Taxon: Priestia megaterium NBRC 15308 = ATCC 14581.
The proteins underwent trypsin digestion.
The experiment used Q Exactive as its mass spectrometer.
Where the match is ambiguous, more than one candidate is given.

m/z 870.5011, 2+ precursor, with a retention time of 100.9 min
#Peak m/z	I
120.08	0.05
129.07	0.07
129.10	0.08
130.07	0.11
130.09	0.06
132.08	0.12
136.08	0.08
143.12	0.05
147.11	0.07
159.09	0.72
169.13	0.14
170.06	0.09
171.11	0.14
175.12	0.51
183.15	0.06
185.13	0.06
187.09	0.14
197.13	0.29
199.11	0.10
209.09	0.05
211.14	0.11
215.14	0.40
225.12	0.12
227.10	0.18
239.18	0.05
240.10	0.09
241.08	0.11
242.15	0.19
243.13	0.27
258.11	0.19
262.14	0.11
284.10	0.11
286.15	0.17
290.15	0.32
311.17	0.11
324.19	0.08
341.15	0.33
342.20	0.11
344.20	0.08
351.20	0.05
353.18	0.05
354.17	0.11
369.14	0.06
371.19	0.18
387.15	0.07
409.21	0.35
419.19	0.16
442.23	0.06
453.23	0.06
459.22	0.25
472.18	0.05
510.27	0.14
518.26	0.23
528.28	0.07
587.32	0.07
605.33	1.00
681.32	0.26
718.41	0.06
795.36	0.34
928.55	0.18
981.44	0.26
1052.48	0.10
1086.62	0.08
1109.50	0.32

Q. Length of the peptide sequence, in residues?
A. 16 residues long.

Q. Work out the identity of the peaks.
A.
605.33 → y5
409.21 → y3
459.22 → internal-PVFD
928.55 → y8
371.19 → internal-LQE
171.11 → b2
262.14 → y2
129.10 → y1-H2O
1086.62 → y10
344.20 → internal-PVF
587.32 → y5-H2O
147.11 → y1
718.41 → y6
130.09 → y1-NH3
442.23 → internal-ALQE
120.08 → F immonium
353.18 → internal-LQE-H2O
143.12 → a2

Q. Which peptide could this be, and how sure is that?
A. VALQELSAPLIPVFDK (confidence 0.99)
Probable second peptide in the scan: EIVWLQEEPENMGAWNYVEDR/3 at m/z 869.73, with y1 175.12, b2 243.13, y2 290.15, b3 342.20, y3 419.19, y4 518.26, b4 528.28, y5 681.32, y6 795.36, y7 981.44, y8 1052.48, y9 1109.50